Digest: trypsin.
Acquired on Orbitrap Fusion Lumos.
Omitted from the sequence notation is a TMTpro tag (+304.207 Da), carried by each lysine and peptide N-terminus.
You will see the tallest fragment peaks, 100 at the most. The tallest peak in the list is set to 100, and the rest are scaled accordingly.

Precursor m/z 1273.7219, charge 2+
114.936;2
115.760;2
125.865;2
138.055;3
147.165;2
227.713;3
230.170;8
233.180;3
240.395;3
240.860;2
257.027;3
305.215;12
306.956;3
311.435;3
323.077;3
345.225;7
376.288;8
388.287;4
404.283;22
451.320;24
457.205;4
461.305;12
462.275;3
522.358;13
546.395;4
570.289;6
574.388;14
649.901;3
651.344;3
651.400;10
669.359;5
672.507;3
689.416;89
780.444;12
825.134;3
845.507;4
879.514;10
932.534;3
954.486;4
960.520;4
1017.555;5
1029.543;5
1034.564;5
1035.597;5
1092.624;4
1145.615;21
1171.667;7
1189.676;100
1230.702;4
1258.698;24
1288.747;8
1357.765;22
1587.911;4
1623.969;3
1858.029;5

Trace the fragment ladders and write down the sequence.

In neutral form, the 2+ precursor at m/z 1273.7219 has a mass of 2545.429 Da.

Reading from the C-terminal end, the y series starts at water plus a proton (19.018):
y1 451.320: +432.302 = K(+304.21)
y2 522.358: +71.038 = A
y3 651.400: +129.042 = E
y4 780.444: +129.044 = E
y5 879.514: +99.070 = V
y? 1035.597: +156.083 = a gap (could be R, or G + V, in either order)
y? 1092.624: +57.027 = G
y? 1189.676: +97.052 = P
y? 1288.747: +99.071 = V
y? 1858.029: +569.282 = a gap that this step does not resolve
Difference between MH+ and the last y ion: 688.41 = a gap that this step does not resolve

b series, read from the N-terminus, beginning at a proton (1.007):
b1 404.283: +403.276 = V with the terminal +304.21
b2 461.305: +57.022 = G
b3 574.388: +113.083 = L/I
b4 689.416: +115.028 = D
b? 1017.555: +328.139 = a gap that this step does not resolve
b? 1145.615: +128.060 = Q
b? 1258.698: +113.083 = L/I
b? 1357.765: +99.067 = V

Together the steps give VGLD[328.139]QLVPG[156.083]VEEAK, with each open stretch written as its mass. L stands for leucine or isoleucine, which have the same mass.

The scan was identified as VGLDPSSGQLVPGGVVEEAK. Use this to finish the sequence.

328.139: PSSG, 328.138 by calculation
156.083: GV, 156.090 by calculation
Its calculated mass is 2545.425 Da, and the precursor gives 2545.429.

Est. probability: 99%
Fragment assignments: intact tag at 305.215; a1 at 376.288; b1 at 404.283; y1 at 451.320; internal-PSSGQ at 457.205; b2 at 461.305; y2 at 522.358; a3 at 546.395; internal-PSSGQL at 570.289; b3 at 574.388; y3 at 651.400; b4 at 689.416; y4 at 780.444; y5 at 879.514; b8 at 1017.555; y18-18^2+ at 1034.564; y7 at 1035.597; y8 at 1092.624; b9 at 1145.615; y9-18 at 1171.667; y9 at 1189.676; a10 at 1230.702; b10 at 1258.698; y10 at 1288.747; b11 at 1357.765; y16 at 1858.029